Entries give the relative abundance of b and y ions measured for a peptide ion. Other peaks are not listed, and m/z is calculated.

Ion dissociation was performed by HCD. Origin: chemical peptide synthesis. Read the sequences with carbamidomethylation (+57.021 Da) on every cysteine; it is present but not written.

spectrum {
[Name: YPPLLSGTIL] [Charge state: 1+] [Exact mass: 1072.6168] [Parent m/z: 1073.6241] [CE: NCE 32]
Mass	relative abundance	assignment
910.56	100	y9
584.34	80	b5
471.26	68	b4
261.12	63	b2
358.18	37	b3
829.45	33	b8
942.53	27	b9
671.38	22	b6
813.51	17	y8
728.40	13	b7
603.37	6	y6
132.10	3	y1
245.19	3	y2
}

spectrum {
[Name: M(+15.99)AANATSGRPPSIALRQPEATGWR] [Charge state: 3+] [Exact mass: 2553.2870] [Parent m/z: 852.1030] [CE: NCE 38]
Mass	relative abundance	assignment
839.95	100	y15 2+
816.40	99	y7
175.12	64	y1
590.30	36	y5
944.46	34	y8
219.08	30	b2
290.12	15	b3
791.43	14	y14 2+
1168.61	8	y22 2+
418.22	7	y3
408.70	7	y7 2+
719.35	7	y6
519.27	7	y4
404.16	6	b4
475.20	6	b5
642.84	5	y11 2+
983.00	5	b19 2+
361.20	5	y2
550.78	4	y9 2+
607.33	4	y10 2+
1040.56	4	y19 2+
699.39	3	y12 2+
}

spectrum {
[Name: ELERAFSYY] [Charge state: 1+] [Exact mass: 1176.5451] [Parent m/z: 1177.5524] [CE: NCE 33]
Mass	relative abundance	assignment
806.38	100	y6
528.28	98	b4
996.48	80	b8
1048.51	72	y8
243.13	31	b2
833.42	29	b7
599.31	23	b5
746.38	17	b6
345.14	14	y2
372.18	13	b3
935.43	13	y7
}